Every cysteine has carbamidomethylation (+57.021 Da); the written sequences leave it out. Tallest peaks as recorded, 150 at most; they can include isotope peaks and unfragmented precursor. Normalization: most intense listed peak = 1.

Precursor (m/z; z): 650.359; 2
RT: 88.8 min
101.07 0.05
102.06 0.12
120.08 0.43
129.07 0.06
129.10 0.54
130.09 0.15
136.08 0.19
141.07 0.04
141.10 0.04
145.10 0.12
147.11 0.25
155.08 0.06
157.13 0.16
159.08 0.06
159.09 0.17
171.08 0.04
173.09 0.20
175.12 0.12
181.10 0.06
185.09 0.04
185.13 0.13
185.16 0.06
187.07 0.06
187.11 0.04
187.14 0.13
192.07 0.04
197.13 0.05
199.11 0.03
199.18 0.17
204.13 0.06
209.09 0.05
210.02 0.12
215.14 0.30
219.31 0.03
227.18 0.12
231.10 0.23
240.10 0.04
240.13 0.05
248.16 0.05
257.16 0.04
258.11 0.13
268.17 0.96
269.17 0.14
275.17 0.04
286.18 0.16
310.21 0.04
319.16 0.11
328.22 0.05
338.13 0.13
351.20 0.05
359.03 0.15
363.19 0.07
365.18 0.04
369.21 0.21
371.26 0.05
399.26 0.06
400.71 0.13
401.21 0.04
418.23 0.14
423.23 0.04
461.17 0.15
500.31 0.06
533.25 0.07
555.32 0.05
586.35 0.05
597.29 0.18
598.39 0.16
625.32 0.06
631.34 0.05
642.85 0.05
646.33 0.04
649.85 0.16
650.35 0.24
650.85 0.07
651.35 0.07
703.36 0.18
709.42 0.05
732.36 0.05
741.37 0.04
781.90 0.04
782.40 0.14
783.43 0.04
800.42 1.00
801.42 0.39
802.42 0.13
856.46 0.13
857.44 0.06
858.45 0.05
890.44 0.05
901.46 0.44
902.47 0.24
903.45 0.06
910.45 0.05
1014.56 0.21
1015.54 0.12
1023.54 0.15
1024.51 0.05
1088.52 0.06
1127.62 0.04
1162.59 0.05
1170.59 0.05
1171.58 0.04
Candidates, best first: {"ATIITPGLDVDGK": "almost certain, 99%"}
Modified residues: none
Neutral mass: 1298.703 Da
Interpreted peaks: 129.10 = y1-H2O, 130.09 = y1-NH3, 145.10 = a2, 147.11 = y1, 155.08 = b2-H2O, 173.09 = b2, 181.10 = int. TP-H2O, 187.11 = y2-NH3, 187.14 = int. TI-CO, 197.13 = int. TI-H2O, 199.11 = int. TP, 199.18 = int. II-CO, 204.13 = y2, 215.14 = int. TI, 227.18 = int. II, 268.17 = b3-H2O, 269.17 = b3-H2O isotope, 286.18 = b3, 310.21 = int. TII-H2O, 319.16 = y3, 328.22 = int. TII, 369.21 = int. ITPG, 371.26 = a4, 399.26 = b4, 400.71 = y8++, 401.21 = y8++ isotope, 418.23 = y4, 500.31 = b5, 533.25 = y5, 555.32 = y11-H2O++, 597.29 = int. PGLDVD, 646.33 = y6, 703.36 = y7, 782.40 = y8-H2O, 800.42 = y8, 801.42 = y8 isotope, 802.42 = y8 2nd isotope, 901.46 = y9, 902.47 = y9 isotope, 1014.56 = y10, 1127.62 = y11

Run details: The sample was digested using trypsin. These are HCD spectra acquired on Q Exactive HF.